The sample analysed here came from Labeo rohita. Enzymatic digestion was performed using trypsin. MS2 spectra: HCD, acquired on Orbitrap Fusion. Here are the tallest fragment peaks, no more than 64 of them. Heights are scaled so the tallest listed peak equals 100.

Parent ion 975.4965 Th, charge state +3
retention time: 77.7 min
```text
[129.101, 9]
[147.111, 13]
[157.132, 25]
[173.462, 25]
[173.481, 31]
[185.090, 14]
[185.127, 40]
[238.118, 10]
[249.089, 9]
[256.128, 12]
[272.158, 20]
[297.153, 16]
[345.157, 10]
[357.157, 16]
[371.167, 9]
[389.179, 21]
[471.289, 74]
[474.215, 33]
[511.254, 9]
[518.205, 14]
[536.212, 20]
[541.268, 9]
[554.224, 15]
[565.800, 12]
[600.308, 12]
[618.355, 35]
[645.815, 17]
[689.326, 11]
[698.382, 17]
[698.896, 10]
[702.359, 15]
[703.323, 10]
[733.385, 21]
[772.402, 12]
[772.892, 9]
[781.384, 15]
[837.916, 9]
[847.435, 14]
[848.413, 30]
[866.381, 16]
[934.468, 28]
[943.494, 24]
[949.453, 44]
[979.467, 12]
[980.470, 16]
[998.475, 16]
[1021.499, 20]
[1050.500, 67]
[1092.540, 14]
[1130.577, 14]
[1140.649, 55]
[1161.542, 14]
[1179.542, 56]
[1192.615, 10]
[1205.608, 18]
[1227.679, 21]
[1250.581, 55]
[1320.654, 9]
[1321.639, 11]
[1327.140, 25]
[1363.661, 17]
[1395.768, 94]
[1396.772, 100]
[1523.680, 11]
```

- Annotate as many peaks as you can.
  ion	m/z
y1-18	129.101
y1	147.111
a2	157.132
internal SP	185.090
b2	185.127
internal ASP-18	238.118
internal ASP	256.128
b3	272.158
internal PAQ	297.153
internal C[+57.0215]LA	345.157
internal PVC[+57.0215]	357.157
y5	471.289
y6	618.355
y7	733.385
b15(2+)	781.384
y8	848.413
y9	949.453
y10	1050.500
y11-18	1161.542
y11	1179.542
b12	1205.608
y12	1250.581
y25(2+)	1327.140
y13	1363.661
y14	1523.680

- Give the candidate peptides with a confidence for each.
  LASPAQLNSHVSPVC[+57.0215]LAETTDDFPGGLK (90%)